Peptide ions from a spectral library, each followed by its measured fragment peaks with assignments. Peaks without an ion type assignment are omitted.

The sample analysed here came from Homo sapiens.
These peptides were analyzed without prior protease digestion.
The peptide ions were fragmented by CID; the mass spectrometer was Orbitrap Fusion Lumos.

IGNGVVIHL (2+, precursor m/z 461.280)
171.1125	11	b2
251.1500	3	y2-H2O
269.1602	22	y2
271.1391	7	internal NGV
285.1557	11	b3
342.1762	5	b4
376.2272	10	y7(2+)
382.2450	30	y3
386.7256	6	b8-H2O(2+)
387.2200	7	b8-NH3(2+)
395.7310	16	b8(2+)
396.2257	9	y8-NH3(2+)
413.2487	9	a5
424.2173	29	b5-NH3
441.2451	23	b5
481.3125	100	y4
523.2852	11	b6-NH3
540.3148	3	b6
580.3810	24	y5
635.3863	3	b7-H2O
636.3730	7	b7-NH3
637.4032	38	y6
734.4155	6	y7-NH3
751.4453	45	y7
790.4538	5	b8
791.4411	18	y8-NH3
808.4680	29	y8
Estimated confidence: secure, 99%